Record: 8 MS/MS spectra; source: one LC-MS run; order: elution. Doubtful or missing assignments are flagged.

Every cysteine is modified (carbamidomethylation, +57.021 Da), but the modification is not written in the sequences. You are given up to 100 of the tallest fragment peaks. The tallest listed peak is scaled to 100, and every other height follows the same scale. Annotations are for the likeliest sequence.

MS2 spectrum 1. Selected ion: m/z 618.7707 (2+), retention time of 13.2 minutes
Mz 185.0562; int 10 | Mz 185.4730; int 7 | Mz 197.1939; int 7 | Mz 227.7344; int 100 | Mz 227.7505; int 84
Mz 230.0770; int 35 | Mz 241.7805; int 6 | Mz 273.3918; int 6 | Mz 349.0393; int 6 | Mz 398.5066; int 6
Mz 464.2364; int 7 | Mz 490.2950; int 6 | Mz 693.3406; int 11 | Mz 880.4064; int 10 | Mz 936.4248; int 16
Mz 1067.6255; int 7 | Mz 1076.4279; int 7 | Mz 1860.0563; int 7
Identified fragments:
y4+ 464.24
y6+ +TQ 693.34
y9+ +GGE 936.42
b2+ +DN 230.08
Interpretation: DNAGGETQTTDK
Estimated confidence: fairly high, 90%

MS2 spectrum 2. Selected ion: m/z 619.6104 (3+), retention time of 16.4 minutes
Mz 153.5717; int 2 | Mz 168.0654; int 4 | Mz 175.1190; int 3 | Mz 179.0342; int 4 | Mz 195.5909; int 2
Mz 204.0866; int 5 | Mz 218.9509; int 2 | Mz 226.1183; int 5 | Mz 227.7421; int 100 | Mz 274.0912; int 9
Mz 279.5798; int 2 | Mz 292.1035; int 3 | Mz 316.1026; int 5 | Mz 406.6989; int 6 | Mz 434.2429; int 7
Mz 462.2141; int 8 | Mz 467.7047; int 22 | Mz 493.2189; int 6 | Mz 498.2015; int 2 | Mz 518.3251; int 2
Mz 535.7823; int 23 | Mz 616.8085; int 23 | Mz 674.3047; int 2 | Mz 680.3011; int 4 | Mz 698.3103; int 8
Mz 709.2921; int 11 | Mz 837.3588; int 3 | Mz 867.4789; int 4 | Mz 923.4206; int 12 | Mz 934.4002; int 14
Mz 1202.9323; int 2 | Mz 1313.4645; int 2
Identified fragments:
y1+ +R 175.12
y4+ +GTC 493.22
y6+ +SE 709.29
y7+ +Q 837.36
y8+ +P 934.40
y8++ 467.70
b7+ 698.31
b9+ +PQ 923.42
b9++ 462.21
b7-H2O+ 680.30
Interpretation: VESHASSPQPQSEGTCR
Estimated confidence: fairly high, 90%

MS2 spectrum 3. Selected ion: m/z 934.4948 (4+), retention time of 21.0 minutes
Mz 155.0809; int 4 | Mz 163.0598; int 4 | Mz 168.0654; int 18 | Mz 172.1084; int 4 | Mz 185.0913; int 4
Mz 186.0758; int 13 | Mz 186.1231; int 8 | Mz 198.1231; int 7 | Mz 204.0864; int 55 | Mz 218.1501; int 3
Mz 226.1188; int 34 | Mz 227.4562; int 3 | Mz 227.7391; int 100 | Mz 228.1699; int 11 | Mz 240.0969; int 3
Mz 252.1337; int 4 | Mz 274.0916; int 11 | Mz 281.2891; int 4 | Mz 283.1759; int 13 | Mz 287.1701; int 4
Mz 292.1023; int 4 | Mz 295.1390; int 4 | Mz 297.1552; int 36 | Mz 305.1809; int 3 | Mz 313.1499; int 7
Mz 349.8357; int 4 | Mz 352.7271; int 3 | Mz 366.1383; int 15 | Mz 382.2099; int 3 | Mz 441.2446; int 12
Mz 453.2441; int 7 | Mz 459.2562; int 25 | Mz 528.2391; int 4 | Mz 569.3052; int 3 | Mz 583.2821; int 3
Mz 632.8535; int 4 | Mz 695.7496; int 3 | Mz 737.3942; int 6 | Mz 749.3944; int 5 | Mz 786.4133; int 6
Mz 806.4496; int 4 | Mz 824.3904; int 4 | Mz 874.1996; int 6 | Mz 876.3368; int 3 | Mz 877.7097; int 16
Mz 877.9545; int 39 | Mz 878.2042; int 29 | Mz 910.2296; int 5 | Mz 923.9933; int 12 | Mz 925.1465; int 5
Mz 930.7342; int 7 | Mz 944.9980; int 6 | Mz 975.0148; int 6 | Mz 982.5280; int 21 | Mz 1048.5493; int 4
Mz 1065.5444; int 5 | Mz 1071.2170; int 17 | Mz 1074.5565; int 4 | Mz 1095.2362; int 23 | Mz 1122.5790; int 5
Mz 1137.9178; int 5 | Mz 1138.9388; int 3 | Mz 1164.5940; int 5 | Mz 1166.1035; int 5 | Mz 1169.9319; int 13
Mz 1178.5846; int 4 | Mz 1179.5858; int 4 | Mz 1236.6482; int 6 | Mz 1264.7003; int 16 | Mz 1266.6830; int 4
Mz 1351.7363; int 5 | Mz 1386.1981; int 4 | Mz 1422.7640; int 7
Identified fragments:
y2+ +AK 218.15
y3+ +S 305.18
y5+ +PG 459.26
y8+ +AQQ 786.41
y10+ +PV 982.53
y13+ +PGK 1264.70
y13++ 632.85
y14+ +S 1351.74
y15+ +A 1422.76
y19++ 923.99
y23++ 1122.58
y24++ +S 1166.10
y28++ 1386.20
y33+++ 1071.22
y36+++ +PQA 1169.93
b2+ +VK 228.17
b19++ 945.00
y3-H2O+ 287.17
y5-H2O+ 441.24
y6-H2O+ 569.31
y22-NH3++ 1065.54
b15-H2O++ 737.39
int APG 226.12
int GKP 283.18
int PSQ-H2O 295.14
int PQA 297.16
int PSQ 313.15
int PSQQS 528.24
int PAQQAS 583.28
Interpretation: VKPQAPGTGKPSQQSPAQTPAQQASPGKPVAQQPGSAK
Estimated confidence: fairly high, 90%

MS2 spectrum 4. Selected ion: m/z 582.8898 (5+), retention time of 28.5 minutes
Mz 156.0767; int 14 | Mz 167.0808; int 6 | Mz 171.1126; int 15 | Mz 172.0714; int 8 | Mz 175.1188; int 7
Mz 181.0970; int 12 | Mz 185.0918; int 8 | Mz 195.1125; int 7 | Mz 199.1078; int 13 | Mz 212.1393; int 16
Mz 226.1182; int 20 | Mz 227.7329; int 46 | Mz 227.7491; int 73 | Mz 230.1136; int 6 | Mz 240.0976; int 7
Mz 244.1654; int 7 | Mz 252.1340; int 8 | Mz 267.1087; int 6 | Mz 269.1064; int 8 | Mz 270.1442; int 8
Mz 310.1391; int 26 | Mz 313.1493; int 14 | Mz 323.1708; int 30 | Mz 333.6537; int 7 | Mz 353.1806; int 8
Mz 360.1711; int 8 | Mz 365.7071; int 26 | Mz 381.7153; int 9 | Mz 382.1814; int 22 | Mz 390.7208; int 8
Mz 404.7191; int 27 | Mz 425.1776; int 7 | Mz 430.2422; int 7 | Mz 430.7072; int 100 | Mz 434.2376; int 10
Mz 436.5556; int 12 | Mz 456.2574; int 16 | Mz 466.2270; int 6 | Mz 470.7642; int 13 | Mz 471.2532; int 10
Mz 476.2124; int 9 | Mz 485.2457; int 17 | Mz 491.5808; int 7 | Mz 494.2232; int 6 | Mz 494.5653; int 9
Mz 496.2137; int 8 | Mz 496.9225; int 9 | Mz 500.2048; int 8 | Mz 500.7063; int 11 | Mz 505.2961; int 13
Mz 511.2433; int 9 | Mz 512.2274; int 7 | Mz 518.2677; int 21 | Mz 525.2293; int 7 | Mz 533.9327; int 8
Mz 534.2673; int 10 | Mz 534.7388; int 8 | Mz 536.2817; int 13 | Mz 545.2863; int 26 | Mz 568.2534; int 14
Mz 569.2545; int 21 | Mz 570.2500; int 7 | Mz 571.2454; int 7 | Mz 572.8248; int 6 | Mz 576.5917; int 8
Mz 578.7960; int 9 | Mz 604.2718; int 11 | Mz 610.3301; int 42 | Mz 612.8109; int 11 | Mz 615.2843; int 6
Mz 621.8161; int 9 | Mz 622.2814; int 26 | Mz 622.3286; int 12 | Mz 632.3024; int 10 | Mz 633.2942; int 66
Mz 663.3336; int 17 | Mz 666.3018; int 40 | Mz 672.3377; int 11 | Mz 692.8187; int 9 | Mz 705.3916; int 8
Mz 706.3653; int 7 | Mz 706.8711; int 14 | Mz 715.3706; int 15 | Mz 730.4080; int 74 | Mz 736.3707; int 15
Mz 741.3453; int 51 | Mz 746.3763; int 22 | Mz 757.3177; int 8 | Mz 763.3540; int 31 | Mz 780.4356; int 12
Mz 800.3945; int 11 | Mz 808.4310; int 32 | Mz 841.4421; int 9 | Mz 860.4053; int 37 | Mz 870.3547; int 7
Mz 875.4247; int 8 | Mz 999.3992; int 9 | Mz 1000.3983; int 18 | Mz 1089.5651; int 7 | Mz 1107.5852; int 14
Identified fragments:
y1+ +H 156.08
y4+ +PMQ 512.23
y5+ +G 569.25
y6+ +P 666.30
y6++ 333.65
y7+ +P 763.35
y7++ 382.18
y8+ +P 860.41
y8++ 430.71
y13++ 692.82
y14++ +P 741.35
b4+ 456.26
b6+ +PG 610.33
b8+ +PT 808.43
b8++ 404.72
b11+ +PTT 1107.59
b14++ +PPQ 715.37
y2-NH3+ 267.11
b5-NH3+ 536.28
b11-H2O+ 1089.57
b11-H2O++ 545.29
b14-H2O++ 706.37
a8+ 780.44
int PGP 252.13
int PPD 310.14
int PSQ 313.15
int PPQ 323.17
int TPGP 353.18
int PPDPS 494.22
int PDPSQ 525.23
int PPDPSQ 622.28
int PPQPPD 632.30
Interpretation: RPTTPGPTPTTPPQPPDPSQPPPGPMQH
Estimated confidence: fairly high, 90%
Probably mixed in: HMALDMGNEIDTQNR/3 at m/z 582.26, with y1+ 175.12, b2+ 269.11, y4+ 518.27, b5+ 568.25, y5+ 633.29, y6+ 746.38, b8+ 870.35, y7+ 875.42, b9+ 999.40

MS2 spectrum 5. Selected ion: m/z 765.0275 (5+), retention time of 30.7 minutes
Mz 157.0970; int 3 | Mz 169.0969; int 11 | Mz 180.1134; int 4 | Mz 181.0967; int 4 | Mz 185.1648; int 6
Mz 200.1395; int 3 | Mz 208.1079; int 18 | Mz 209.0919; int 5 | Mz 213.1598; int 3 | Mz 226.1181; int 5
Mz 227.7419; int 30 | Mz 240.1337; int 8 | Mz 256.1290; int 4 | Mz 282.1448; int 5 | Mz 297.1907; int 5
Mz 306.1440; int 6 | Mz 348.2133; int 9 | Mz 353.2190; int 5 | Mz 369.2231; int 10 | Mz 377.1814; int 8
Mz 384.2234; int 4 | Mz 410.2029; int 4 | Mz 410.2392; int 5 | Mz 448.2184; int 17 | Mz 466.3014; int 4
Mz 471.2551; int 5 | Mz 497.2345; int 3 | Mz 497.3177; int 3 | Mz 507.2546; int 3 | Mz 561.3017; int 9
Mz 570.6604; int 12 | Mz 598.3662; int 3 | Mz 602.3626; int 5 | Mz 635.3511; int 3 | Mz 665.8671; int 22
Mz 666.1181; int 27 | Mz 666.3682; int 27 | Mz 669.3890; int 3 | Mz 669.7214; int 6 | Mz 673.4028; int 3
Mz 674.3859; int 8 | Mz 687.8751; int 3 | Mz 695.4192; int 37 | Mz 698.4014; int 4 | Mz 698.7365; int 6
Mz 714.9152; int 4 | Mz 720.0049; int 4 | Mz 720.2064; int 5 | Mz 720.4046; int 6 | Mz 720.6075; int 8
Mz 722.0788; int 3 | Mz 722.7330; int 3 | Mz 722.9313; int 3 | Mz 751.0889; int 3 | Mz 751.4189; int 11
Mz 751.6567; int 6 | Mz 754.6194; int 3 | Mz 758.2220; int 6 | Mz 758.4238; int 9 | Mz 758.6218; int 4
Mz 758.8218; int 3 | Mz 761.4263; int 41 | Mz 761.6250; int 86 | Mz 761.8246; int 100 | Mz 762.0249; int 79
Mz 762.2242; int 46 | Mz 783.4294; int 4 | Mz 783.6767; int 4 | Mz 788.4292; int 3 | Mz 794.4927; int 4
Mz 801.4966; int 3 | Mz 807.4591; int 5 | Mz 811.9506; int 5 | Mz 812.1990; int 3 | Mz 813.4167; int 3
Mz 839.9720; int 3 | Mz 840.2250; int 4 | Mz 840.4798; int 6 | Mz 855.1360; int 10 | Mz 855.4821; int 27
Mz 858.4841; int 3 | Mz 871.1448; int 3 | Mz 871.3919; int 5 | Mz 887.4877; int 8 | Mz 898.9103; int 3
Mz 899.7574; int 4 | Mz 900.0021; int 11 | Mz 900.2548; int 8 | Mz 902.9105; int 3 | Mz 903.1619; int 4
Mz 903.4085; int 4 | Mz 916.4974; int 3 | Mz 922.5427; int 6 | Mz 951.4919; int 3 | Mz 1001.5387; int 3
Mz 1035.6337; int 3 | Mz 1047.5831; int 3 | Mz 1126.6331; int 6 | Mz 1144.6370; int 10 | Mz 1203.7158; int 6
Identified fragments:
y3+ +PPR 369.22
y4+ +K 497.32
y5+ +T 598.37
y6+ +P 695.42
y6++ 348.21
y7+ +V 794.49
y8+ +Q 922.54
y9+ +L 1035.63
y11+ +PA 1203.72
y11++ 602.36
y14++ +PGA 714.92
y17++ +PPS 855.48
y17+++ 570.66
y20+++ +PAK 669.39
y21+++ +S 698.40
y22+++ +A 722.08
y23+++ +S 751.09
y26+++ +PSQ 855.14
y27+++ +P 887.49
y28+++ +S 916.50
y31+++ +PAS 1001.54
y37^5 720.00
b2+ +QP 226.12
b2-H2O+ 208.11
b2-NH3+ 209.09
b3-NH3+ 306.14
b4-NH3+ 377.18
b5-NH3+ 448.22
b6-NH3+ 561.30
b7-H2O+ 673.40
b7-NH3+ 674.39
b8-H2O+ 801.50
b12-NH3+ 1144.64
precursor-H2O^5 761.43
precursor-NH3^5 761.63
int PAA 240.13
int PAS 256.13
int SPP 282.14
int KPA 297.19
int PAAL 353.22
int KPAS 384.22
int PPSQ 410.20
int KPPS 410.24
int PAALI 466.30
int PPSQS 497.23
int PPSPGA 507.25
y20+++ M+1 669.72
y21+++ M+1 698.74
y37^5 M+1 720.21
y37^5 M+2 720.40
y37^5 M+3 720.61
precursor-NH3^5 M+1 761.82
precursor-NH3^5 M+2 762.02
precursor-NH3^5 M+3 762.22
Interpretation: QPPAALIKPASSPPSQSASPAKPPSPGAPALQVPTKPPR
Estimated confidence: high, 99%

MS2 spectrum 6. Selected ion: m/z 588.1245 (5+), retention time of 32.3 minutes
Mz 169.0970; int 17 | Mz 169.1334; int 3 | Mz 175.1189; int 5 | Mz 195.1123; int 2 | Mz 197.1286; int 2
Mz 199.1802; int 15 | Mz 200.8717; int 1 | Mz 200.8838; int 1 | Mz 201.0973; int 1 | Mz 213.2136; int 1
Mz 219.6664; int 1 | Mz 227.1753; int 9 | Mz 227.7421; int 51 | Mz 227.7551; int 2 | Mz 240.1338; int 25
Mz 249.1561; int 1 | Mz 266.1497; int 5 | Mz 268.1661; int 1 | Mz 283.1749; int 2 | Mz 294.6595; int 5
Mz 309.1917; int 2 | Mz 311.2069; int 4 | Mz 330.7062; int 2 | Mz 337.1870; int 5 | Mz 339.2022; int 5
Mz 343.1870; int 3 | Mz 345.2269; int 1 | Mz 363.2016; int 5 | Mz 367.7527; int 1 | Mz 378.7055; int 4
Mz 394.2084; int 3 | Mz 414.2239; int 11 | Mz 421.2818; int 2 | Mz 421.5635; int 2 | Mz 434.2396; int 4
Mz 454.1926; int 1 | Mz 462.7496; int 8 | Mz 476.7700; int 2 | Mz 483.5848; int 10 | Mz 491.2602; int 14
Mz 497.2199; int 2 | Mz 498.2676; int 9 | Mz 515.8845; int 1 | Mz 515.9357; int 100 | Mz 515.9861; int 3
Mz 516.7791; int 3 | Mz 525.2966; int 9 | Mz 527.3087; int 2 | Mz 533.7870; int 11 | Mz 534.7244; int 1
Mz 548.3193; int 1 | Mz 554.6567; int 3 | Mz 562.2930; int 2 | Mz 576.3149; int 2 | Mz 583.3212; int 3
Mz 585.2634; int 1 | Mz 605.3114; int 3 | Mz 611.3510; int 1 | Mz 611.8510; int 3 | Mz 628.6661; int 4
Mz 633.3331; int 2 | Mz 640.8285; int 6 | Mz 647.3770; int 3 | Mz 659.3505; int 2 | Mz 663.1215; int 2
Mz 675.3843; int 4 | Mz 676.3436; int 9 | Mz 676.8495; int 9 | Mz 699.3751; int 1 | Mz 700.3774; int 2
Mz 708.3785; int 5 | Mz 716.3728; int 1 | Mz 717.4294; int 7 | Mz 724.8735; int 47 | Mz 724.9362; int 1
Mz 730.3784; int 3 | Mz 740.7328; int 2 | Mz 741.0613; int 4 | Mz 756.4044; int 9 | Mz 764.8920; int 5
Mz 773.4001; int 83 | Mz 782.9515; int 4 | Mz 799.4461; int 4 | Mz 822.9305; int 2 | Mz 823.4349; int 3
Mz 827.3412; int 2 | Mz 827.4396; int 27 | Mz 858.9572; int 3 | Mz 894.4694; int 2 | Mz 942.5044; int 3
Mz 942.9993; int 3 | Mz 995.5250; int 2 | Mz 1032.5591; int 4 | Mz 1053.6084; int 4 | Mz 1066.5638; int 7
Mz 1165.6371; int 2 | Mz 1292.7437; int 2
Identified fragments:
y1+ +R 175.12
y7+ 699.38
y9++ +PR 476.77
y10++ +P 525.30
y11++ +C 605.31
y12++ +A 640.83
y13++ +A 676.34
y14++ +P 724.87
y14+++ 483.58
y15++ +P 773.40
y15+++ 515.94
y16++ +V 822.93
y19++ +PAA 942.50
y19+++ 628.67
y22+++ +PAA 708.38
y23+++ +P 740.73
b2+ +LL 227.18
b4+ +PP 421.28
b8+ 717.43
b12+ 1053.61
b15+ +PAA 1292.74
y10-NH3+ 1032.56
y10-NH3++ 516.78
y15-NH3++ 764.89
a2+ 199.18
int PA 169.10
int VP-CO 169.13
int PP 195.11
int VP 197.13
int PAA 240.13
int PPA 266.15
int AVP 268.17
int PPAA 337.19
int PAAV 339.20
int PPPA 363.20
int PPAAG 394.21
int PPPAA 434.24
int PPPAAG 491.26
int PPAAC 497.22
y13++ M+1 676.85
y23+++ M+1 741.06
y16++ M+1 823.43
y19++ M+1 943.00
Interpretation: LLPPPAAGPPAAPAAVPPAACPPRPTAPASR
Estimated confidence: high, 99%

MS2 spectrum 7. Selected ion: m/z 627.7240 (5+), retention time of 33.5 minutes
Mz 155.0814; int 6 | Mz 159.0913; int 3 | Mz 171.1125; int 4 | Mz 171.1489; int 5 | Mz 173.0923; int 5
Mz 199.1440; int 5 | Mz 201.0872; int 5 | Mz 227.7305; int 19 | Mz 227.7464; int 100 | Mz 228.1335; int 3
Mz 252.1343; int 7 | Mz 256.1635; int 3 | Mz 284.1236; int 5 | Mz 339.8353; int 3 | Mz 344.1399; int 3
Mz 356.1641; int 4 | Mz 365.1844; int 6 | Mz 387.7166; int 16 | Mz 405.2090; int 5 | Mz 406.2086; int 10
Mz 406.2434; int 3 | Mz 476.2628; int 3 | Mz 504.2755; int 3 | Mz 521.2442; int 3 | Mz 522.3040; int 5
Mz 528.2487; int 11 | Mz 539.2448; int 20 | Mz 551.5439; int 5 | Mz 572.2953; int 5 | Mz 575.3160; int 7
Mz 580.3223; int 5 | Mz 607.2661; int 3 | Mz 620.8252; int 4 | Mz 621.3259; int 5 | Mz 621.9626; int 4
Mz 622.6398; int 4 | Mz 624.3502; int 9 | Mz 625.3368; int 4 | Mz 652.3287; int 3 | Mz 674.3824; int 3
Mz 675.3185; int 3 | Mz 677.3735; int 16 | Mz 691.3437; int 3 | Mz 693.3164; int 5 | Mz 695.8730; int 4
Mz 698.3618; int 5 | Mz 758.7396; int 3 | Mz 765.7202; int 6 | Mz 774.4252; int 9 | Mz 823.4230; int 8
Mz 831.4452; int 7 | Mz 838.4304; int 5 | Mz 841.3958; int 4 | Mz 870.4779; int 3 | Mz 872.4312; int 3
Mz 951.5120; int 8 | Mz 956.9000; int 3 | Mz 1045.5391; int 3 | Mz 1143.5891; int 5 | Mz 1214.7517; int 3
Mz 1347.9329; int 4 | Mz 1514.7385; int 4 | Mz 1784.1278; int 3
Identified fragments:
y6+ 580.32
y7+ +P 677.37
y8+ +P 774.43
y8++ 387.72
y9+ +G 831.45
y13+ 1143.59
y13++ 572.30
y14++ +P 620.83
y19++ 823.42
b2+ +VV 199.14
b9+ 838.43
b10+ +I 951.51
a2+ 171.15
precursor+++ 1045.54
int PGP 252.13
int PAD 284.12
int PGPPG 406.21
int PPAASD 539.24
y14++ M+1 621.33
Interpretation: VVTPPAASDIPADSPAPGPPGPPGSAGPPGPPGPR
Estimated confidence: fairly high, 90%

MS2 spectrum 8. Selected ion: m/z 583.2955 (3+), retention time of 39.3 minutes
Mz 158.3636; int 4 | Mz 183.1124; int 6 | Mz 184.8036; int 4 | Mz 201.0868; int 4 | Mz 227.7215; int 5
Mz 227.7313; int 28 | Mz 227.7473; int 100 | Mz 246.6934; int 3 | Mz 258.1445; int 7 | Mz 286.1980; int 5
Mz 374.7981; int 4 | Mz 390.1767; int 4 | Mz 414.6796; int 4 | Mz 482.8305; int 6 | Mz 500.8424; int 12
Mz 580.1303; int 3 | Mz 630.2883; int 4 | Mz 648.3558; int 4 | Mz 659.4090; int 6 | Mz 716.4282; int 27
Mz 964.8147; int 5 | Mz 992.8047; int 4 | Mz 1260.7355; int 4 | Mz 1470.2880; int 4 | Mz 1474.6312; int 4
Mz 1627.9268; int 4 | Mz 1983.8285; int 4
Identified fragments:
y6+ 659.41
y7+ +G 716.43
b6+ 630.29
y2-NH3+ 258.14
Interpretation: QVAEMAECIGSALIQK
Estimated confidence: low, 60%

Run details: The proteins underwent trypsin digestion. Fragmentation: HCD.